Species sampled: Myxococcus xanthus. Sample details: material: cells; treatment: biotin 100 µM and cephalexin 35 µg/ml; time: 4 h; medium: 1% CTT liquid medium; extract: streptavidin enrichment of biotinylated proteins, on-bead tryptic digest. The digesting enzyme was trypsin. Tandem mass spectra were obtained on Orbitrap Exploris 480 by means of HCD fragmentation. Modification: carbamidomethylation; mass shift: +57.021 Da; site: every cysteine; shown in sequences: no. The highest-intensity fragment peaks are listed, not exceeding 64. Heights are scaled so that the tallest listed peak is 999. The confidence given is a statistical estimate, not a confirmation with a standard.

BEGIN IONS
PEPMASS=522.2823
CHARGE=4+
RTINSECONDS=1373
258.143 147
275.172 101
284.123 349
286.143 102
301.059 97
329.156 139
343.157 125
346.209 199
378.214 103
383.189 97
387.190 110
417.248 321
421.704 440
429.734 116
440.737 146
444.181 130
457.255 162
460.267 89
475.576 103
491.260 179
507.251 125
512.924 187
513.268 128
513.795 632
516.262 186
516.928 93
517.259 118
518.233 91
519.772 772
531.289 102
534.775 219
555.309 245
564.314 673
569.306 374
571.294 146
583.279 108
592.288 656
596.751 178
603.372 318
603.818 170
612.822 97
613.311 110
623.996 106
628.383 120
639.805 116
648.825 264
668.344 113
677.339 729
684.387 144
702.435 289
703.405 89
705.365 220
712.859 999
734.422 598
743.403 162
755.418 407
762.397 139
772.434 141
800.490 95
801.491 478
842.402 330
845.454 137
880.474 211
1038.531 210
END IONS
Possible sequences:
1. KAAYHIAPEGVSQGLFAAQK: 0.99
Modified residues: none
Calculated mass: 2085.1007 Da
Precursor error: -0.3 ppm
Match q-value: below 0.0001
Protein's organism: Myxococcus xanthus
Order not fixed by the main ion series: K1-H5, P8-E9, Q19-K20
Peaks accounted for: 519.772 = b10++; 564.314 = y5+; 734.422 = y7+; 755.418 = b7+; 569.306 = b11++; 284.123 = internal-PEG; 417.248 = y4+; 705.365 = b14++; 1038.531 = b10+; 346.209 = y3+; 491.260 = b9++; 603.818 = b12-H2O++; 258.143 = y2-NH3+; 571.294 = b5+; 684.387 = b6+; 845.454 = y8-NH3+; 668.344 = b13-NH3++; 378.214 = b7++; 275.172 = y2+; 612.822 = b12++